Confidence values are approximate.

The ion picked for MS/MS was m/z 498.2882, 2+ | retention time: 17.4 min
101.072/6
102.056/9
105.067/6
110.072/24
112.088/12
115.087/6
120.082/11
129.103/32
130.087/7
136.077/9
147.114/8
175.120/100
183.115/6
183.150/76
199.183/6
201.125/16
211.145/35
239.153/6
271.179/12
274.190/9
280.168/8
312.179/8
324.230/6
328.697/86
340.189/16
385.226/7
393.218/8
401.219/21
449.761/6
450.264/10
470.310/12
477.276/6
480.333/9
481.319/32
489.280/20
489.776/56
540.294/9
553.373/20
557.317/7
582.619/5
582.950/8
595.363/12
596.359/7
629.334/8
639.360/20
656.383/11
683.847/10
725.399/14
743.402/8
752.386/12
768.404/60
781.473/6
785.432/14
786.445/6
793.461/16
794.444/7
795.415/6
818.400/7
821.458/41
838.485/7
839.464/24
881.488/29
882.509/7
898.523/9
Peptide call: PIEVRPER
Posterior probability: 99%
Molecular formula: C43H74N14O13
Calculated mass: 994.5560 Da
Precursor error: +5.9 ppm
Intensity explained: 61%
Bond coverage: 6 of 7
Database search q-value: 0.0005
Protein's organism: Acididesulfobacillus acetoxydans
Precursor neutral mass: 994.562 Da
Assignments: 175.120 y1, 328.697 y5(2+), 183.150 a2, 768.404 y6-17, 489.776 precursor-17(2+), 821.458 b7, 211.145 b2, 881.488 y7-17, 401.219 y3, 639.360 y5-17, 489.280 precursor-18(2+), 340.189 b3, 793.461 a7, 785.432 y6, 595.363 b5, 112.088 immonium R-17, 656.383 y5, 102.056 immonium E, 540.294 y4-17, 898.523 y7, 393.218 y6(2+), 557.317 y4, 449.761 y7(2+)

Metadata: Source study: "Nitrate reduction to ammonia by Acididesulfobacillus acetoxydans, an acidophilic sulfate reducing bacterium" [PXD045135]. The sample is from Acididesulfobacillus acetoxydans. Protease for the digest: trypsin. Acquisition details: instrument Orbitrap Exploris 480, fragmentation HCD.